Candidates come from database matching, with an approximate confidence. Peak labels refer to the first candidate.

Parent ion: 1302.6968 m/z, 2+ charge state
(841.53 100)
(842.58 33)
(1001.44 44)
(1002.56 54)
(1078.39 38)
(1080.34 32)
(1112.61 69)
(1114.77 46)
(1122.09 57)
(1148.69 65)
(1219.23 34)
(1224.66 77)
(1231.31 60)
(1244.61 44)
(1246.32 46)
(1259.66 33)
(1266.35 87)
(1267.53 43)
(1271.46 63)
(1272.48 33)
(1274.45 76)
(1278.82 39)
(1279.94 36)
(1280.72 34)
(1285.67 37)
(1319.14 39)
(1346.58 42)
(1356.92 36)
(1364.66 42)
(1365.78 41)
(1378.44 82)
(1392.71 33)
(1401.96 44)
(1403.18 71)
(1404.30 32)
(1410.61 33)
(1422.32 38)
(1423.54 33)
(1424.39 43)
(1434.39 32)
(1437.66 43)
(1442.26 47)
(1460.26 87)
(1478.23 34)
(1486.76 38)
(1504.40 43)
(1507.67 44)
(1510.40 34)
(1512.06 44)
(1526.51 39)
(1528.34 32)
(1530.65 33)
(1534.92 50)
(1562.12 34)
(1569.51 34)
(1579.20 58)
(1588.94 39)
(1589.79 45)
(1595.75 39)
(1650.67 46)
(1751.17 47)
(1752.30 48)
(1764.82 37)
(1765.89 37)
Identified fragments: 1650.67 (y13); 841.53 (b7); 1112.61 (b10 +LGT); 842.58 (b7 M+1)
Candidate: (tmt)-GAVVGIDLGTTNSC(nem)VAVMEGK(tmt)
Chance of being right: 60%
Also possible: n/a

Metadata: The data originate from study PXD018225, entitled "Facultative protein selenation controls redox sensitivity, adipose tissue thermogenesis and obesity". The material is from Mus musculus. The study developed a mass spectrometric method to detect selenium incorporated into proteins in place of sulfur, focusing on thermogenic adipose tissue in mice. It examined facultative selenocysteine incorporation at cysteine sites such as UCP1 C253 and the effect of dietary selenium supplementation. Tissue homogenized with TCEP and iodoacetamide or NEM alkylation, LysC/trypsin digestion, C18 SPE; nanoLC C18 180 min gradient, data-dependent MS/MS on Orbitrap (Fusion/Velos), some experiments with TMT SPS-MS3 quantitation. enzyme=trypsin. Spectra were acquired by CID fragmentation; the instrument was LTQ Orbitrap Velos. Fragment tolerance: 0.5 m/z.